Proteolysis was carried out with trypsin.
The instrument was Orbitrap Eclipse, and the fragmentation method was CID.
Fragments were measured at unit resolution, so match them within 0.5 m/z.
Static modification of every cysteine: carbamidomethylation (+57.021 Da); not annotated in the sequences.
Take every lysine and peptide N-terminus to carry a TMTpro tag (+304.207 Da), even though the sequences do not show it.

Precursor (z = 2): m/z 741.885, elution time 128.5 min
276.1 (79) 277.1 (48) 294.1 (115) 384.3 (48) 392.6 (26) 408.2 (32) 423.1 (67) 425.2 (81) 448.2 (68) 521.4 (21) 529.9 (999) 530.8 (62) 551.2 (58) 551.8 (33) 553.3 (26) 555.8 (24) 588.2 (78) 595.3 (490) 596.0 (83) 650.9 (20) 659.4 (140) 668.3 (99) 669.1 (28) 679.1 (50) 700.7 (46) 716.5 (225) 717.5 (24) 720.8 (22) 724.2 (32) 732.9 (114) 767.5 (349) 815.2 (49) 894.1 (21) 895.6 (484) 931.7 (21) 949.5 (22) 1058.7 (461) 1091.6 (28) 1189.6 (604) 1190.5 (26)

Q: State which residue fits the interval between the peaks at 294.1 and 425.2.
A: The separation is 131.1, consistent with methionine (M) at residue mass 131.0.

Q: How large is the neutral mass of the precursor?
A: By the relation M = (m/z − 1.00728) × 2, M is 1481.755 Da.

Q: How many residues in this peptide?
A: 9 residues.

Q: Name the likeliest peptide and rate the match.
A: {"SYLVQYMQF": "99%"}

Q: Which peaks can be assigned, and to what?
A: y2-H2O 276.1, y2 294.1, y3-NH3 408.2, y3 425.2, y4 588.2, b3 668.3, b3 isotope 669.1, y5 716.5, y5 isotope 717.5, precursor-H2O 2+ 732.9, b4 767.5, y6 815.2, b5 895.6, b6 1058.7, y8 1091.6, b7 1189.6, b7 isotope 1190.5

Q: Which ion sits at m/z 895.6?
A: mz=895.6; ion=b5; description=the first 5 residues (SYLVQ), charge 1+